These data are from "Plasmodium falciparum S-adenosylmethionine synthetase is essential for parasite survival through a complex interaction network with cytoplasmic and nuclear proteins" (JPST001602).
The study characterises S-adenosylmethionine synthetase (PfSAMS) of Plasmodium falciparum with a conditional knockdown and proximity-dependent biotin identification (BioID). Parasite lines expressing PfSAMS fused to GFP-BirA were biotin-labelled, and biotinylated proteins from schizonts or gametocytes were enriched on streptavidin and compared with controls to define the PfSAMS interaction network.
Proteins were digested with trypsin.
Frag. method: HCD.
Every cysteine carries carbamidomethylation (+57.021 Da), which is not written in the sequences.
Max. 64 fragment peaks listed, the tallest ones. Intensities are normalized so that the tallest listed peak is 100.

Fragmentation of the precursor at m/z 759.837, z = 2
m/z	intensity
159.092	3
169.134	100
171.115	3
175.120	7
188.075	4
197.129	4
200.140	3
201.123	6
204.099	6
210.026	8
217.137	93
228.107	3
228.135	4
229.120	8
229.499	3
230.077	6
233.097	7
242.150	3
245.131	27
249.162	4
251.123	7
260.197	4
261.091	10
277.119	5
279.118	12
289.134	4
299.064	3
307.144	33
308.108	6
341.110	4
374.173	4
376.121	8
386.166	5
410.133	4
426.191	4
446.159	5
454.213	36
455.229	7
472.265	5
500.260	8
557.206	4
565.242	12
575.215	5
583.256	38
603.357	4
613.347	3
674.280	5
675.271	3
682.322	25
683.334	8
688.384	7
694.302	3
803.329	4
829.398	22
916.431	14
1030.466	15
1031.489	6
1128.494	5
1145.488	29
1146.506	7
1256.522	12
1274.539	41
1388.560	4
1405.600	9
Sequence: LMEDNSFVEFCK
Confidence: 99%
Other possibilities: none
PTMs: only the fixed ones
Calculated monoisotopic mass: 1517.6531 Da
Matched intensity: 62%
Observed mass: 1517.659 Da
Residues the ladder does not order: C11-K12
Peak identities: 307.144 y2 | 454.213 y3 | 583.256 y4 | 682.322 y5 | 829.398 y6 | 916.431 y7 | 1030.466 y8 | 1145.488 y9 | 1274.539 y10 | 1405.600 y11 | 245.131 b2 | 374.173 b3 | 289.134 y2-H2O | 565.242 y4-H2O | 1256.522 y10-H2O | 1388.560 y11-NH3 | 217.137 a2 | 201.123 VE-CO internal | 229.120 VE internal | 230.077 DN internal | 233.097 ME-CO internal | 261.091 ME internal | 277.119 EF internal | 308.108 FC internal | 376.121 MED internal